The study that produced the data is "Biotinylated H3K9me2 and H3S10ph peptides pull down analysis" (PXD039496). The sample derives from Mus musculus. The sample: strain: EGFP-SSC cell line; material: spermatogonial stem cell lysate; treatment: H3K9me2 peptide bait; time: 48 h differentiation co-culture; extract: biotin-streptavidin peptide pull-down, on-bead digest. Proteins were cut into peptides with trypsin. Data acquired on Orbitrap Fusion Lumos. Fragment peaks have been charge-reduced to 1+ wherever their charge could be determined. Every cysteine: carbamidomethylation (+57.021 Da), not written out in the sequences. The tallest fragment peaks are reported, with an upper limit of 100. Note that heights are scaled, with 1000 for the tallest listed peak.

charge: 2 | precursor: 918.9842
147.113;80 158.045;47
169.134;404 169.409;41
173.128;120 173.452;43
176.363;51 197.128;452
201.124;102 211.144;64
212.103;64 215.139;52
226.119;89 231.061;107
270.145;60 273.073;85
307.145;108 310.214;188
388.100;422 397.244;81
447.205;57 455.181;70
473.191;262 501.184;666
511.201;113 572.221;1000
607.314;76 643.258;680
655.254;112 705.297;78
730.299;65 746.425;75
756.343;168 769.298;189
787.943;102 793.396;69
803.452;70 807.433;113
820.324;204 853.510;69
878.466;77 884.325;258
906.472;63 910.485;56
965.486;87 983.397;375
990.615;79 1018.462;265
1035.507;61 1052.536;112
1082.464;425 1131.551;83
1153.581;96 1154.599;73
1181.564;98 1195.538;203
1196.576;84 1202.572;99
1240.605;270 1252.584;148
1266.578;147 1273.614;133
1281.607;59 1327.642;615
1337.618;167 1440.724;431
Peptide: SIPVISSTSSASLS(fo)TLMK [45%]; or SIPVISSTSSASLST(fo)LMK [35%]
From protein: Scm polycomb group protein like 2 (Scml2, B1AVB3)
Position in protein: 701-718
Taxon: Mus musculus
Precursor neutral mass: 1835.954 Da
Fragment assignments (first sequence):
* 147.11 = y1
* 173.13 = a2
* 201.12 = b2
* 310.21 = int IPV
* 397.24 = b4
* 607.31 = y5
* 807.43 = y7
* 878.47 = y8
* 910.49 = precursor-NH3²⁺
* 965.49 = y9
* 1035.51 = y10-NH3
* 1052.54 = y10
* 1153.58 = y11
* 1240.61 = y12
* 1327.64 = y13
* 1440.72 = y14